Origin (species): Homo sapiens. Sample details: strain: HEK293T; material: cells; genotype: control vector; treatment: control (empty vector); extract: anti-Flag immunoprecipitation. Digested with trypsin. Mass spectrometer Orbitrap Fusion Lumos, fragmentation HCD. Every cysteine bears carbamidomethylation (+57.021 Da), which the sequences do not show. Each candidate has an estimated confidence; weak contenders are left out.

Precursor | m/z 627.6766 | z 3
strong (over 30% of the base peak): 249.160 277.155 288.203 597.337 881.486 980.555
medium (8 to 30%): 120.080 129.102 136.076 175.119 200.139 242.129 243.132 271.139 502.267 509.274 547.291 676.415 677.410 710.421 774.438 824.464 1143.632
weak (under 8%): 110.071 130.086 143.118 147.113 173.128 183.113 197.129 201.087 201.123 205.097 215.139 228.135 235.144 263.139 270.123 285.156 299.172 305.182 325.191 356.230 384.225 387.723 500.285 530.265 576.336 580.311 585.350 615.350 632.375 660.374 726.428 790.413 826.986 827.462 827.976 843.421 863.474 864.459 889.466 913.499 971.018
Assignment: FGIAAKYQLDPTASISAK, fairly confident
Chemical formula: C86H137N21O26
Calculated monoisotopic mass: 1880.0044 Da
Error: +1.9 ppm
Explained intensity: 18%
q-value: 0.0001
From protein: Non-selective voltage-gated ion channel VDAC2 (VDAC2, P45880)
Protein positions: 230-247
Organism: Homo sapiens
Residues whose order the peaks leave open: F1-G2, I3-L9, P11-T12, A13-I15, S16-A17
Matched peaks: F immonium (120.080), y1-H2O (129.102), y1-NH3 (130.086), Y immonium (136.076), y1 (147.113), y2-H2O (200.139), y2-NH3 (201.123), b2 (205.097), y3 (305.182), y8^2+ (387.723), y6 (576.336), y8 (774.438), y9 (889.466)